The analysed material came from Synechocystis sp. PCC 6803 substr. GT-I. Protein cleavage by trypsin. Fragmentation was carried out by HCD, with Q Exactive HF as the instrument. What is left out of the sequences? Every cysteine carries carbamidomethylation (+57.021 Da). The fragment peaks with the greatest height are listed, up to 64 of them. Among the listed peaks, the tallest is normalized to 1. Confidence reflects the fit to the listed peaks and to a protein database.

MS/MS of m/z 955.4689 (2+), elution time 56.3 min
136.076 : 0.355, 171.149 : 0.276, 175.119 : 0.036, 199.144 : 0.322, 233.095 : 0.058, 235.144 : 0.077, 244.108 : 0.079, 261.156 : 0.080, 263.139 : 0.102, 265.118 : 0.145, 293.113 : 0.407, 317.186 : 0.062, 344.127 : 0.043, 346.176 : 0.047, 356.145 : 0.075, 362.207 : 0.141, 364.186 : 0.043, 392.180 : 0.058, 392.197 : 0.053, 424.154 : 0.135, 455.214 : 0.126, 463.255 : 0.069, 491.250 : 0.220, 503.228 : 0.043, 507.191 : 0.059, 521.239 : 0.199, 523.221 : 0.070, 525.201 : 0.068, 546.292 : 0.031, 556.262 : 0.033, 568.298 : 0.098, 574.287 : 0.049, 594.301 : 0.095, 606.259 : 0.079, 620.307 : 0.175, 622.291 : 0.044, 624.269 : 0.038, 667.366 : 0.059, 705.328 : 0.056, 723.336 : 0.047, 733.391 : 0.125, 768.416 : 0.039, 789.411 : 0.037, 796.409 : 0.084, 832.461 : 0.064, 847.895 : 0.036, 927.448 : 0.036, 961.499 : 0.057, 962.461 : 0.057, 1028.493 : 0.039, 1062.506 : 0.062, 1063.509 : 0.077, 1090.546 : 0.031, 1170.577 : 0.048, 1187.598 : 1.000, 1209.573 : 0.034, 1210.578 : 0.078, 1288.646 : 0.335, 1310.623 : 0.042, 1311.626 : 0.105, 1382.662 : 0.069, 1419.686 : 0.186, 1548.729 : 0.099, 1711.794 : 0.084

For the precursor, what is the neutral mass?
(m/z − 1.00728) × 2 = 1908.923 Da.

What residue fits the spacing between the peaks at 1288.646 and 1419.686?
A gap of 131.040 fits methionine (M), residue mass 131.040.

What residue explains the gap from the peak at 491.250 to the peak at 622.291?
The spacing comes out at 131.041. That corresponds to methionine (M), residue mass 131.040.

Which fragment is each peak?
m/z 136.076: Y immonium
m/z 171.149: a2
m/z 199.144: b2
m/z 233.095: internal MT
m/z 261.156: y2
m/z 265.118: internal YE-CO
m/z 293.113: internal YE
m/z 356.145: internal PEE
m/z 362.207: b3
m/z 392.180: internal VYE
m/z 392.197: y3
m/z 424.154: internal YEM
m/z 455.214: internal PEEV
m/z 463.255: a4
m/z 491.250: b4
m/z 503.228: y4-H2O
m/z 521.239: y4
m/z 523.221: internal VYEM
m/z 525.201: internal YEMT
m/z 568.298: internal PEEVI
m/z 594.301: y10(2+)
m/z 620.307: y5
m/z 622.291: b5
m/z 667.366: internal PEEVIV
m/z 705.328: b6-H2O
m/z 723.336: b6
m/z 733.391: y6
m/z 832.461: y7
m/z 961.499: y8
m/z 1090.546: y9
m/z 1170.577: y10-NH3
m/z 1187.598: y10
m/z 1288.646: y11
m/z 1419.686: y12
m/z 1548.729: y13
m/z 1711.794: y14

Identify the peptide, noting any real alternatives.
- VVYEMTPEEVIVEMNK (99%)
Probable co-eluting peptide: YVTYATFTGDASVLEDR (2+, m/z 954.45): y1 175.119, b2 263.139, b3 364.186, y7 789.411, y10 1062.506, y11 1209.573, y12 1310.623